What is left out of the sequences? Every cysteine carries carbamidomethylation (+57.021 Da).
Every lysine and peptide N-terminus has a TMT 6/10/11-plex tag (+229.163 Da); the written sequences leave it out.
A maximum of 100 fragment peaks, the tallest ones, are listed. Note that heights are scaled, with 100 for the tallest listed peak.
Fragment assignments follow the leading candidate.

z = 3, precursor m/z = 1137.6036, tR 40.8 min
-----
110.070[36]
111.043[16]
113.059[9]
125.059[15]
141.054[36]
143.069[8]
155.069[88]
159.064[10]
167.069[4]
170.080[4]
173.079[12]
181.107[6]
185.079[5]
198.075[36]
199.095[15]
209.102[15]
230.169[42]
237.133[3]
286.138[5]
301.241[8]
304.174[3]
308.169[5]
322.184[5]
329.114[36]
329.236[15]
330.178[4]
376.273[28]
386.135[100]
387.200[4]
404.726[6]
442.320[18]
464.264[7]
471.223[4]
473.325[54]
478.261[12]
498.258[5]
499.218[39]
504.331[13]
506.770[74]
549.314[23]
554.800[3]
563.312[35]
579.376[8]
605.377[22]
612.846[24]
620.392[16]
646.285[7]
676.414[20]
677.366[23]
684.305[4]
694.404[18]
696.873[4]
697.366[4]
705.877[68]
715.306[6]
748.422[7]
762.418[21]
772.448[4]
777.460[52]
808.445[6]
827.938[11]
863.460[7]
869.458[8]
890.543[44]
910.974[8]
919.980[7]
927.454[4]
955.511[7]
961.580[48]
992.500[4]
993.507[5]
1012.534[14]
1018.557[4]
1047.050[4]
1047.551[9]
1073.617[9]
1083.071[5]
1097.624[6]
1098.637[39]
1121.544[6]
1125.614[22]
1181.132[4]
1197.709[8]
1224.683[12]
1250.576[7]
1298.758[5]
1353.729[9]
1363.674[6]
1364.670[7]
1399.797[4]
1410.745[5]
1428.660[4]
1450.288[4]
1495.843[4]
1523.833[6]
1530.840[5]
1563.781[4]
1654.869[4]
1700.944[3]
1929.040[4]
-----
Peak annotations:
329.236 → b1 +V
442.320 → b2 +I
579.376 → b3 +H
694.404 → b4 +D
808.445 → b5 +N
404.726 → b5++
955.511 → b6 +F
478.261 → b6++
1012.534 → b7 +G
506.770 → b7++
1125.614 → b8 +I
563.312 → b8++
1224.683 → b9 +V
612.846 → b9++
1353.729 → b10 +E
677.366 → b10++
1410.745 → b11 +G
705.877 → b11++
1523.833 → b12 +L
762.418 → b12++
498.258 → b7-NH3++
554.800 → b8-NH3++
696.873 → b11-H2O++
697.366 → b11-NH3++
301.241 → a1
1097.624 → a8
1495.843 → a12
286.138 → internal-VEG
110.070 → imm(H)
230.169 → cleaved tag
Candidate: VIHDNFGIVEGLM(+15.99)TTVYAITATQKTVD, 90%
Modified residues: oxidation on M13
Elemental formula: C147[13C]8H250N34[15N]2O47S
Monoisotopic mass: 3409.8209 Da
Precursor error: -9.4 ppm
Share of listed intensity explained: 34%
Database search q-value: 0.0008
Neutral mass: 3409.789 Da
Order taken from the database: M13-D27

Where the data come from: Protein cleavage by trypsin. The peptide ions were fragmented by HCD.